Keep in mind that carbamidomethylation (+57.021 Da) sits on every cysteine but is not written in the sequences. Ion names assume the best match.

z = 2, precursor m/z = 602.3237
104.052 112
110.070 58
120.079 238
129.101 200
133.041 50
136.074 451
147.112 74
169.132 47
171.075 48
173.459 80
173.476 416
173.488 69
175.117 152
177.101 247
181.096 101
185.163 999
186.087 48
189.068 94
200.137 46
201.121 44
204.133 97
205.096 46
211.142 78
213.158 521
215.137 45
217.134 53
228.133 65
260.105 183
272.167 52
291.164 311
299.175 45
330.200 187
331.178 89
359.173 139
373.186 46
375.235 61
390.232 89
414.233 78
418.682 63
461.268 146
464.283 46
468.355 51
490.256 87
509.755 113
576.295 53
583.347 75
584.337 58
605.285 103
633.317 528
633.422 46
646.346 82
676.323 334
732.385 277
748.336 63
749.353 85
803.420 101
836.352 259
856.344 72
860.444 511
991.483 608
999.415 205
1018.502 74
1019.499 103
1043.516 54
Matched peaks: nothing assigned
First choice: unassigned
Neutral mass: 1202.633 Da

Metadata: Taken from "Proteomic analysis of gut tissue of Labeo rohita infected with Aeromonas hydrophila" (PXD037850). Organism of origin: Labeo rohita. Recorded for this sample: material: intestine tissue; treatment: vehicle (PBS injection); time: 48 hours post infection. The protease here was trypsin. Spectra were acquired by HCD fragmentation; the instrument was Orbitrap Fusion.